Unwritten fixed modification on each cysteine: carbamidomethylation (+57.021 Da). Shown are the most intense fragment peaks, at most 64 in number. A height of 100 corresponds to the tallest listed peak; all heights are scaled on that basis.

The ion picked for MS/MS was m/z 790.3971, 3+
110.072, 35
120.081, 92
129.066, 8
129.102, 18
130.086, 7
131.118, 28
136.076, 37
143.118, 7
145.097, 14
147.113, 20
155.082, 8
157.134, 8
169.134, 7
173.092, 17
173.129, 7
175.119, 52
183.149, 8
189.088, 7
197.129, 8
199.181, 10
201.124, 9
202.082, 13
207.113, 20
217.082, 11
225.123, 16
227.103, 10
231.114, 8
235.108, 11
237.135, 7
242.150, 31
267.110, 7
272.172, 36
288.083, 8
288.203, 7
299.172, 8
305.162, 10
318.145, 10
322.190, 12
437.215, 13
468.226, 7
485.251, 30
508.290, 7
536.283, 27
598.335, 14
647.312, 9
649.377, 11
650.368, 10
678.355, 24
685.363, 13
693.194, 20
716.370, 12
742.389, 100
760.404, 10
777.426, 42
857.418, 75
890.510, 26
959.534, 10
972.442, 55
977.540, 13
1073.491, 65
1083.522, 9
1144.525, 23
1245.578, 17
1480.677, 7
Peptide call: LQGLEHVISFTATDDGSIYFR [99%]
Theoretical neutral mass: 2368.1699 Da
Matched intensity: 75%
Bond coverage: 17 of 20
Observed mass: 2368.169 Da
Stretches of unproven order: L1-Q2, L4-H6
Explained peaks: 110.072 immonium H; 120.081 immonium F; 136.076 immonium Y; 145.097 internal-TA-28; 155.082 internal-TA-18; 173.092 internal-TA; 173.129 internal-IS-28; 175.119 y1; 189.088 internal-TD-28; 201.124 internal-IS; 207.113 internal-SF-28; 217.082 internal-TD; 225.123 b2-17; 235.108 internal-SF; 237.135 internal-HV; 242.150 b2; 267.110 internal-EH; 288.083 internal-DDG; 299.172 b3; 305.162 y2-17; 322.190 y2; 437.215 internal-GLEH; 468.226 y3-17; 485.251 y3; 598.335 y4; 678.355 b6; 685.363 y5; 742.389 y6; 760.404 b7-17; 777.426 b7; 857.418 y7; 890.510 b8; 959.534 b9-18; 972.442 y8; 977.540 b9; 1073.491 y9; 1144.525 y10; 1245.578 y11

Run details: The study covers Spodoptera frugiperda and Trichoplusia ni. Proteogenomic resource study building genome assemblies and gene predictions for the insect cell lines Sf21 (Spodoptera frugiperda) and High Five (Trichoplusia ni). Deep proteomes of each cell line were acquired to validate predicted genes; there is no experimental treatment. The sample: strain: Sf21; material: cells; extract: tryptic peptides, high pH reversed-phase prefractionated; method: MaxQuant Andromeda peak list, HCD FTMS. enzyme=trypsin. Note that fragments of known charge are reported as if singly charged.